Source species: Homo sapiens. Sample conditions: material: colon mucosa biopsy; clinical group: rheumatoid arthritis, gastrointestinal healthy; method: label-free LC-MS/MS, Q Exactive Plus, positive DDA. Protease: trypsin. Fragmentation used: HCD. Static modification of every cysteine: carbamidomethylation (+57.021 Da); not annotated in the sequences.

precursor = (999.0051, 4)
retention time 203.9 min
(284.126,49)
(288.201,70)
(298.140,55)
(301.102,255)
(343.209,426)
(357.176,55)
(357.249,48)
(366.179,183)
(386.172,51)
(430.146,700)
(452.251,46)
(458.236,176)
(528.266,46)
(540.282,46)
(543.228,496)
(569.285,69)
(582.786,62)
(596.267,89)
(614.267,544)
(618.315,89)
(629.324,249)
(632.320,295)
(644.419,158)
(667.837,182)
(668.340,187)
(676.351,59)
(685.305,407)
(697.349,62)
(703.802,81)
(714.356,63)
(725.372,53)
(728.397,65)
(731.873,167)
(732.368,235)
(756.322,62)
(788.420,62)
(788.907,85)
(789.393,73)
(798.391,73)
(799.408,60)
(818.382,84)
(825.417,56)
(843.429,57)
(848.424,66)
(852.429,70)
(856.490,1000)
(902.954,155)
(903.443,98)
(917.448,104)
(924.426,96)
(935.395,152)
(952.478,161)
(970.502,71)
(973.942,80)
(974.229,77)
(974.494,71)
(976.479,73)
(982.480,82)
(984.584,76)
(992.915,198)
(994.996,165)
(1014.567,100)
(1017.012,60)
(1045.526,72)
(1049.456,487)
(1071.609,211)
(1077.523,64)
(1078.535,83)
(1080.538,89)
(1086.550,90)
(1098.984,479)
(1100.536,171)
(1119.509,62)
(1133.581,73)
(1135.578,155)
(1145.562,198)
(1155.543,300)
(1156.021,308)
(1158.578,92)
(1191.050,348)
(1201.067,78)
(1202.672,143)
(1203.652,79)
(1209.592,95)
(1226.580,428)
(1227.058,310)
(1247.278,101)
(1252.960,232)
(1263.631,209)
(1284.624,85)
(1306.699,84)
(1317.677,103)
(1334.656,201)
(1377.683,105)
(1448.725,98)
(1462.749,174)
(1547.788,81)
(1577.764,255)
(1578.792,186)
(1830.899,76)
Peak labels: 288.201: y2 | 357.176: internal QVE | 366.179: b3 | 632.320: b10^2+ | 644.419: y6 | 667.837: b11^2+ | 668.340: b11^2+ isotope | 731.873: b12^2+ | 732.368: b12^2+ isotope | 788.420: b13^2+ | 789.393: y14^2+ | 843.429: b14-H2O^2+ | 852.429: b14^2+ | 856.490: y8 | 902.954: y16^2+ | 952.478: y17^2+ | 984.584: y9 | 1071.609: y10 | 1078.535: b27^3+ | 1080.538: y19^2+ | 1135.578: b9 | 1158.578: b19^2+ | 1202.672: y11 | 1209.592: y31^3+ | 1263.631: b10 | 1317.677: y12 | 1334.656: b11 | 1448.725: y13 | 1462.749: b12 | 1577.764: y14
Leading candidate: VHEEEIRELQAQLQEQQVQVEMDMSKPDLTAALR as its M+1 isotope (prob. 75%); else VHEEEIRELQAQLQEQQ(+0.98)VQVEMDMSKPDLTAALR (prob. 5%)
Source protein: Desmin (DES, P17661)
Taxon: Homo sapiens